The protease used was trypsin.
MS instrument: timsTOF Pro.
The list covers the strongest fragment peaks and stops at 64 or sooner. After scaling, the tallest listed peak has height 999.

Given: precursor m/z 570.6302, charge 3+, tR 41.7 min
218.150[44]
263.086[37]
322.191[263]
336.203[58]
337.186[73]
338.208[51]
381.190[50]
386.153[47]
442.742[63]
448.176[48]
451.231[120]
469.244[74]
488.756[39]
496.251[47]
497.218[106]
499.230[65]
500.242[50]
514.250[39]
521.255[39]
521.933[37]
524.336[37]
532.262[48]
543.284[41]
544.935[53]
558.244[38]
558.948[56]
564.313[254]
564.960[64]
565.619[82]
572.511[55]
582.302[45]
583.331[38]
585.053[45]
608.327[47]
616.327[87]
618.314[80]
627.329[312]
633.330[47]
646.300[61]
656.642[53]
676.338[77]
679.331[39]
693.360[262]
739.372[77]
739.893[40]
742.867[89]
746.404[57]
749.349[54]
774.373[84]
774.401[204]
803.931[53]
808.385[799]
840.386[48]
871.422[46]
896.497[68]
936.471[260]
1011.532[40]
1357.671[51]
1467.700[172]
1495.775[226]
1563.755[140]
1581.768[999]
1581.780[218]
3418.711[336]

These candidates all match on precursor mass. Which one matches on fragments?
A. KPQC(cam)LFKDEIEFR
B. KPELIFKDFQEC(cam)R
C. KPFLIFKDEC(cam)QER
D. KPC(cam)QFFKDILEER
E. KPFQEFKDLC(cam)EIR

A = KPQC(cam)LFKDEIEFR.

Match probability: 0.99
Ions assigned:
- 322.191: y2
- 336.203: b3-H2O
- 337.186: b3-NH3
- 386.153: internal PQC(cam)
- 442.742: b7-H2O++
- 451.231: y3
- 497.218: b4-NH3
- 514.250: b4
- 564.313: y4
- 564.960: precursor-NH3+++
- 627.329: b5
- 646.300: internal PQC(cam)LF
- 676.338: y5-NH3
- 693.360: y5
- 742.867: y11++
- 746.404: a6
- 774.401: b6
- 808.385: y6
- 936.471: y7
- 1467.700: y11-NH3
- 1563.755: y12-H2O
- 1581.768: y12